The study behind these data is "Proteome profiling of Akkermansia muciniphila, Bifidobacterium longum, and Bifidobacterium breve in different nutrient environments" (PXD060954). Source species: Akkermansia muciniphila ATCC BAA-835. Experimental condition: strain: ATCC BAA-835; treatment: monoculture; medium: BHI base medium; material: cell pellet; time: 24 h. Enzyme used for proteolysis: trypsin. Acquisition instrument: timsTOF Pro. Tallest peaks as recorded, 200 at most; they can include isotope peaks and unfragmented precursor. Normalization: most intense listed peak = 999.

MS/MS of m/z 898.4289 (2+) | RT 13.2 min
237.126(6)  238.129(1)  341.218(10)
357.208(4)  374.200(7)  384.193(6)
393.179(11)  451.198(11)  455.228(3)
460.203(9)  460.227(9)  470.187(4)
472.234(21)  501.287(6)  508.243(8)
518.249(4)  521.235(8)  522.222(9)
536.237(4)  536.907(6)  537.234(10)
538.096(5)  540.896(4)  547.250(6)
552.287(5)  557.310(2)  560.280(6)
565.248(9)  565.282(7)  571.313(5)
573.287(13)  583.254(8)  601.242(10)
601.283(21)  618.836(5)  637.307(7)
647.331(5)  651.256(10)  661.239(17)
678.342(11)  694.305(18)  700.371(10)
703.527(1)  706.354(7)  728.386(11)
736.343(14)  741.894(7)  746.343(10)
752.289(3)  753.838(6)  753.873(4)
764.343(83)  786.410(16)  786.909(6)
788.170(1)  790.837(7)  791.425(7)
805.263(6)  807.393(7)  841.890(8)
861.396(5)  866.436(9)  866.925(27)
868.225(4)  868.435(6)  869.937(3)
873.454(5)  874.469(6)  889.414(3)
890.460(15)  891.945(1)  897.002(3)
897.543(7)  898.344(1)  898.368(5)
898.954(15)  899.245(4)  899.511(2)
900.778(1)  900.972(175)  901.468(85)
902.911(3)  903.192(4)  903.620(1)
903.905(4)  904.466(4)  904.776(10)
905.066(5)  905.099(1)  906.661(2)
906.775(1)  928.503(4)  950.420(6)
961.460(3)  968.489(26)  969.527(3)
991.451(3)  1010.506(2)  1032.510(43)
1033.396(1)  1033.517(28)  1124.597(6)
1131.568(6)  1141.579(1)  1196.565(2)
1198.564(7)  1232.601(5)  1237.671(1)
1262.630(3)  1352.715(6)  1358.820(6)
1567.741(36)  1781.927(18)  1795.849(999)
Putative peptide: IDKDEYPQTAAIEM[Oxidation]R
Estimated probability: 90%
Chemical formula: C76H122N20O28S; Mass error: -1.4 ppm; Backbone bonds with an ion: 10 of 14; Protein: Glutamate decarboxylase (Amuc_0372, B2UN99); Location: 85-99; Precursor neutral mass: 1794.843 Da; Cleavage: one end was not made by the enzyme
Explained peaks:
m/z 451.198: y3+
m/z 706.354: y6+
m/z 807.393: y7+
m/z 1032.510: y9+
m/z 1567.741: y13+
m/z 841.890: y14++
m/z 357.208: b3+
m/z 472.234: b4+
m/z 601.283: b5+
m/z 764.343: b6+
m/z 861.396: b7+
m/z 547.250: y4-NH3+
m/z 508.243: y9-NH3++
m/z 746.343: b6-H2O+
m/z 573.287: a5+
m/z 889.414: precursor-H2O++
m/z 1795.849: precursor+
m/z 1033.517: y9+ isotope